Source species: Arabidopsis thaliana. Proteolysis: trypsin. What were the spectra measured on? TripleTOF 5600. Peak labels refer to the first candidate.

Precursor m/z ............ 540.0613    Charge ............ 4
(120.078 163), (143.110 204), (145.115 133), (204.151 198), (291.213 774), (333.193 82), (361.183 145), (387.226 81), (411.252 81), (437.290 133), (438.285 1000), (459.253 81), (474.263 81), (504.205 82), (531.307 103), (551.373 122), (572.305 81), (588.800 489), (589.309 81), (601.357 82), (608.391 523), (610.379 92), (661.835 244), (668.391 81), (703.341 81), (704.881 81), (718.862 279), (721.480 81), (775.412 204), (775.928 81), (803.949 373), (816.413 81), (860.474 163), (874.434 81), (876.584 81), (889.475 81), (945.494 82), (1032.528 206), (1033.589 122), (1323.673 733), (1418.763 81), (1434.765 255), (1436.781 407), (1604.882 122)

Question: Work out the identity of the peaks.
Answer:
m/z 291.21: y(1) +K[iTRAQ4plex]
m/z 438.29: y(2) +F
m/z 551.37: y(3) +L
m/z 608.39: y(4) +G
m/z 721.48: y(5) +L
m/z 361.18: b(2) +[iTRAQ4plex]-SE
m/z 474.26: b(3) +L
m/z 588.80: b(8)²⁺
m/z 1323.67: b(9) +F
m/z 775.41: b(11)²⁺ +LL
m/z 860.47: b(13)²⁺ +GL
m/z 1418.76: b(10)-H2O
m/z 333.19: a(2)
m/z 120.08: imm(F)

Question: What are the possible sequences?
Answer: [iTRAQ4plex]-SELEGK[iTRAQ4plex]EDFLLGLFK[iTRAQ4plex]
Posterior probability: 99%

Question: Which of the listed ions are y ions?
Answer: y1, y2, y3, y4 and y5.

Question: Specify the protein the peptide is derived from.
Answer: non-specific serine/threonine protein kinase (AXX17_At2g18940, A0A178VXI3), residues 770 to 784 (other genes whose proteins hold it: 3).

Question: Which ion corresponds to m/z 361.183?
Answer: It is b(2) at m/z 361.183: the first 2 residues (SE), charge 1+.

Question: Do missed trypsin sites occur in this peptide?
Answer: missed=1; after K6.